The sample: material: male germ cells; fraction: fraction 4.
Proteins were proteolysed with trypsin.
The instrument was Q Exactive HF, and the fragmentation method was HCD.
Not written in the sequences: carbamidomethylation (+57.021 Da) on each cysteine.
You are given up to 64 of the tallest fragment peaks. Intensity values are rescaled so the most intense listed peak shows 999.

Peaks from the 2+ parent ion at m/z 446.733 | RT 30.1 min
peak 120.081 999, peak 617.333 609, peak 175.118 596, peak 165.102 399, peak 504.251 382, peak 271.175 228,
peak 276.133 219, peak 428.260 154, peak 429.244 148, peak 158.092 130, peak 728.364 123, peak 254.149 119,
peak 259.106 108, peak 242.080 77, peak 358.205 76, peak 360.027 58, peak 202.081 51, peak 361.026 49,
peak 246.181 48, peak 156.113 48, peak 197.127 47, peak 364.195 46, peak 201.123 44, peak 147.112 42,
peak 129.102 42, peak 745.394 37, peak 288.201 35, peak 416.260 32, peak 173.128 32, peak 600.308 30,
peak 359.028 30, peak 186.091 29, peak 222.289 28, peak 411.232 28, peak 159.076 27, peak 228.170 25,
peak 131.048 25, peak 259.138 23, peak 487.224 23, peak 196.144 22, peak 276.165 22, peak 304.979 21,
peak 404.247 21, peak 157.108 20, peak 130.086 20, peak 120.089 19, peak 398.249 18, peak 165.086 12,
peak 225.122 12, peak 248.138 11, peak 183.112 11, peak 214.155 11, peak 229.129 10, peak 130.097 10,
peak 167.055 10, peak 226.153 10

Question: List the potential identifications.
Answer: FQLGGNTR
Reliability: 99%

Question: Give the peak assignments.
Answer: y_1+ +R (175.118); y_2+ +T (276.165); y_5+ +GGN (504.251); y_6+ +L (617.333); y_7+ +Q (745.394); b_2+ +FQ (276.133); y_1-H2O+ (157.108); y_1-NH3+ (158.092); y_2-NH3+ (259.138); y_5-NH3+ (487.224); y_6-NH3+ (600.308); y_7-NH3+ (728.364); y_7-H2O++ (364.195); b_2-NH3+ (259.106); a_2+ (248.138); imm. F (120.081)

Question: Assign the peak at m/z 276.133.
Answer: m/z 276.133 corresponds to b_2+, i.e. the first 2 residues (FQ), charge 1+.

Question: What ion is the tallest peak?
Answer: Assignment for m/z 120.081: imm. F, i.e. the immonium ion of phenylalanine.